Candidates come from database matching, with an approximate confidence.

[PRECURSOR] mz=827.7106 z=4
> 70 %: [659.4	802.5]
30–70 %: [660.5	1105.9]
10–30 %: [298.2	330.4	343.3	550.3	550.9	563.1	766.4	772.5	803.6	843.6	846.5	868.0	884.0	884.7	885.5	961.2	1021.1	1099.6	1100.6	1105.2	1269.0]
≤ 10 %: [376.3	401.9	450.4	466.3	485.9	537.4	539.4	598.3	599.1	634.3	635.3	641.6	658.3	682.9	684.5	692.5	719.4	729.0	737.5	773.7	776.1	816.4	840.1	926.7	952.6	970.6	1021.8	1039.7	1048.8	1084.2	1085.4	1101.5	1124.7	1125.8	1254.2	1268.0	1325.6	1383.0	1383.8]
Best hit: [TMT6plex]-LPPPPAPAEPAPVESATSSSAPALALPGEK[TMT6plex], 99%
Calculated mass: 3306.8117 Da
Bond coverage: 13 of 29
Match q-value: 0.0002
From protein: WD40 repeat-containing protein SMU1 (PAPYR_6118, A0ABQ8UKC7)
Protein positions: 6-35
Organism: Paratrimastix pyriformis
Precursor neutral mass: 3306.813 Da
Residues whose order the peaks leave open: P4-A6, P7-A8, P10-A11, P12-T17, P22-L24, P27-E29
Peak annotations: 330.4 = y4²⁺, 343.3 = b1, 376.3 = y1, 537.4 = b3, 563.1 = y9²⁺, 598.3 = y10²⁺, 659.4 = y4, 660.5 = y4+i, 729.0 = y13²⁺, 772.5 = y5, 773.7 = y5+i, 802.5 = b6, 803.6 = b6+i, 843.6 = y6, 926.7 = b17²⁺, 952.6 = b8-H2O, 961.2 = b18-H2O²⁺, 970.6 = b8, 1021.1 = y19²⁺, 1099.6 = b9, 1100.6 = b9+i, 1105.2 = y21²⁺, 1124.7 = y9, 1125.8 = y9+i, 1269.0 = b25²⁺

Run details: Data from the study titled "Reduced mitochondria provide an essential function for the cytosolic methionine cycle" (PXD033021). Taxon: Paratrimastix pyriformis. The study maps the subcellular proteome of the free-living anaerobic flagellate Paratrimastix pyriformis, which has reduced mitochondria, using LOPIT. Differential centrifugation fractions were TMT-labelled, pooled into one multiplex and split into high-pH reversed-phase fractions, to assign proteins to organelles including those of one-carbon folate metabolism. Conditions of this sample: material: cells; tmt channels: differential centrifugation subcellular fractions (LOPIT). The proteins underwent trypsin digestion. Tandem mass spectra were obtained on Orbitrap Fusion by means of CID fragmentation. Fragments were measured at unit resolution, so match them within 0.5 m/z.